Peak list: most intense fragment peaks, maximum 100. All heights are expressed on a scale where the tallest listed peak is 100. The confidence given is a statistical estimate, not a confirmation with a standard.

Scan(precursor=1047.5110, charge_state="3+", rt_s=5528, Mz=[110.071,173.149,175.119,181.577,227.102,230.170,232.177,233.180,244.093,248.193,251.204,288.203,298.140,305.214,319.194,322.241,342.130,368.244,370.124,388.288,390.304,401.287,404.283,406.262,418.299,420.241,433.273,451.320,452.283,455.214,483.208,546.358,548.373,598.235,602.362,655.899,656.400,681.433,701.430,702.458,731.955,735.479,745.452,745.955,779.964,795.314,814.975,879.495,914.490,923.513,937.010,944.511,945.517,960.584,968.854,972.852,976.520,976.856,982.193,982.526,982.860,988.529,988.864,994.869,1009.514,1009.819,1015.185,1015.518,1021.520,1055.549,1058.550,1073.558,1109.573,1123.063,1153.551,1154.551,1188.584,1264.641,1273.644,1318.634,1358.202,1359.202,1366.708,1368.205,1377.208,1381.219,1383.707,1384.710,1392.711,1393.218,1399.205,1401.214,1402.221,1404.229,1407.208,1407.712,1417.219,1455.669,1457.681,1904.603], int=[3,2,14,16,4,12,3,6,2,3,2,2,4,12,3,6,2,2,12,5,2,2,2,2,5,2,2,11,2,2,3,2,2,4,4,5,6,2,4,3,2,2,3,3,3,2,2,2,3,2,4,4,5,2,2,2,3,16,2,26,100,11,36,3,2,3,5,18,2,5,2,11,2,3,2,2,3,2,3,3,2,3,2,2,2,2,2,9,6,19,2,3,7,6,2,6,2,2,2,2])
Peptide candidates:
- [+304.2071]-LQRPK[+304.2071]EES[+79.9663]S[+79.9663]EDENEVSNILR, 90%
Formula: C113[13C]14H214N32[15N]4O51P2 | Calculated mass: 3139.5085 Da | Share of listed intensity explained: 14% | Bond coverage: 12 of 19 | Protein: OTU domain-containing protein 4 (Otud4, B2RRE7) | Protein's organism: Mus musculus
Fragment matches:
175.119	y1
288.203	y2
401.287	y3
602.362	y5
701.430	y6
944.511	y8
1073.558	y9
1188.584	y10
418.299	b1
546.358	b2
702.458	b3
745.452	b7 2+
1055.549	y9-H2O
779.964	b8-H3PO4 2+
390.304	a1
305.214	cleaved tag
745.955	b7 2+ 13C

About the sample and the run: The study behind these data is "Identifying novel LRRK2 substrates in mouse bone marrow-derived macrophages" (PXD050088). The material is from Mus musculus. Conditions of this sample: material: bone marrow-derived macrophages. Cleavage enzyme: trypsin. Peptides were fragmented with HCD and the spectra were recorded on Orbitrap Eclipse.